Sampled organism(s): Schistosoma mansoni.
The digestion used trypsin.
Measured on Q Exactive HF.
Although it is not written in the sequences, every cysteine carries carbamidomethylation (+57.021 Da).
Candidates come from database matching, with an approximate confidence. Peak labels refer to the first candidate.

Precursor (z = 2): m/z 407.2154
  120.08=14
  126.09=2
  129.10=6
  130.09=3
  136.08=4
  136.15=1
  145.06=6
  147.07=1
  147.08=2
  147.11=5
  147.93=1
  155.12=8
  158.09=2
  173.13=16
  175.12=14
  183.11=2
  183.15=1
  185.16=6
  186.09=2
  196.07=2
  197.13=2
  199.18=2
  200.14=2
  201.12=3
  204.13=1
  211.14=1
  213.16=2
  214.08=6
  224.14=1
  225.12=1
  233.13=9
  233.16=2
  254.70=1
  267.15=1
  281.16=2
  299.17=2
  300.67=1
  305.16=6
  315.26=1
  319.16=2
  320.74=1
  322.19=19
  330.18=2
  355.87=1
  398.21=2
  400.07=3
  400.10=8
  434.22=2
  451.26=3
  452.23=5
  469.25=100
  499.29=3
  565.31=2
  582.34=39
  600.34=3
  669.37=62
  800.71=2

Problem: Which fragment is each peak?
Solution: 175.12 y1 | 322.19 y2 | 469.25 y3 | 582.34 y4 | 669.37 y5 | 145.06 b2 | 158.09 y1-NH3 | 305.16 y2-NH3 | 452.23 y3-NH3 | 565.31 y4-NH3 | 214.08 b3-H2O | 398.21 p-H2O 2+ | 173.13 internal SL-CO | 183.11 internal SL-H2O | 201.12 internal SL | 120.08 imm F

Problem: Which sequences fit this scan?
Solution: GSSLFFR
How sure: 0.99